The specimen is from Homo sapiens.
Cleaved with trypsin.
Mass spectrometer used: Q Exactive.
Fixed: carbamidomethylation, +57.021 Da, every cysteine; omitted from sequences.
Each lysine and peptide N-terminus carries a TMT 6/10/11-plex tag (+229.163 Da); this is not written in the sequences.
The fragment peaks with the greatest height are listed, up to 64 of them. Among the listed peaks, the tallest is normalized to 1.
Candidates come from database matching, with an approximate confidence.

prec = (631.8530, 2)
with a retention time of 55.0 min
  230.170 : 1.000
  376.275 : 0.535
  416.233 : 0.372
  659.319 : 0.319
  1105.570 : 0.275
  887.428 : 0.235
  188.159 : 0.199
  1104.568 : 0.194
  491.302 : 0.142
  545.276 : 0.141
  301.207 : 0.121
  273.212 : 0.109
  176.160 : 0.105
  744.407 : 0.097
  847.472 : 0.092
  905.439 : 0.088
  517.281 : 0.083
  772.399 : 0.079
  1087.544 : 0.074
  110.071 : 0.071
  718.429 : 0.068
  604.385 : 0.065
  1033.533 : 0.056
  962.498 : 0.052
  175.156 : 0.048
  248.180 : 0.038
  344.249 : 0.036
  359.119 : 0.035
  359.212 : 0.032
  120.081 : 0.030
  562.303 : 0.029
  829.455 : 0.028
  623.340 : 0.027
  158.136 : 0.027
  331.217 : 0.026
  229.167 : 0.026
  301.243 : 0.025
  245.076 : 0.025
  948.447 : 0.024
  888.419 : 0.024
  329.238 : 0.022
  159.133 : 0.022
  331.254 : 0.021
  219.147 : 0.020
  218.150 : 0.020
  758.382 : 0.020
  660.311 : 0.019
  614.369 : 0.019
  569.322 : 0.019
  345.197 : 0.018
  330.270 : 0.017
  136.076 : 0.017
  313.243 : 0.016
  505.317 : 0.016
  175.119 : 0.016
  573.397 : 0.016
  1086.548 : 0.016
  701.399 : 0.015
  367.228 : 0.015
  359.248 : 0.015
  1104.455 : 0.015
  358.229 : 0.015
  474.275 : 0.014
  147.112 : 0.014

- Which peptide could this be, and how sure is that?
  ADENIDK, confident, 99%

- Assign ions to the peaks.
  intact tag 230.17
y1 376.28
b2 416.23
b4 659.32
b6 887.43
y2 491.30
b3 545.28
b1 301.21
a1 273.21
a5 744.41
y5 847.47
a3 517.28
b5 772.40
y4 718.43
y3 604.39
y6 962.50
internal-DEN 359.12
y5-18 829.46
precursor-17^2 623.34
internal-DE 245.08
y4-17 701.40
y1-17 359.25
y2-17 474.28

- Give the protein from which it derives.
  Chimeric ERCC6-PGBD3 protein (ERCC6, P0DP91), residues 934 to 940 (other genes whose proteins hold it: 1).

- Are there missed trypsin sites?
  Missed sites: 0.

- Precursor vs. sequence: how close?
  The mass error is -0.4 ppm, as the calculated m/z is 631.8533.